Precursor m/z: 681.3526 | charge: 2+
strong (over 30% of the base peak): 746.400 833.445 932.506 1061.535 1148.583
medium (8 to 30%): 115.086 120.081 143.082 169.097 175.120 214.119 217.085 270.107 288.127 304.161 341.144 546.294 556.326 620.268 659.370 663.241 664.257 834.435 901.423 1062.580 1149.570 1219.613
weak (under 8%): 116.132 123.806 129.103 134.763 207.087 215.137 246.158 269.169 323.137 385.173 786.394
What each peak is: 175.120 is y1, 304.161 is y2, 546.294 is y4, 659.370 is y5, 746.400 is y6, 833.445 is y7, 932.506 is y8, 1061.535 is y9, 1148.583 is y10, 1219.613 is y11, 143.082 is b2, 214.119 is b3, 115.086 is a2
Peptide matches:
* AAASEVSSILEER (prob. 99%)
Modified residues: none; Explained intensity: 61%; Observed mass: 1360.691 Da

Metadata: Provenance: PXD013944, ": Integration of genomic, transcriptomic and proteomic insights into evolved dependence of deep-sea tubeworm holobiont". Sample conditions: organism: Paraescarpia echinospica with endosymbiont; material: trophosome; setting: deep-sea cold seep. Cleaved with trypsin. These spectra were measured on LTQ Orbitrap.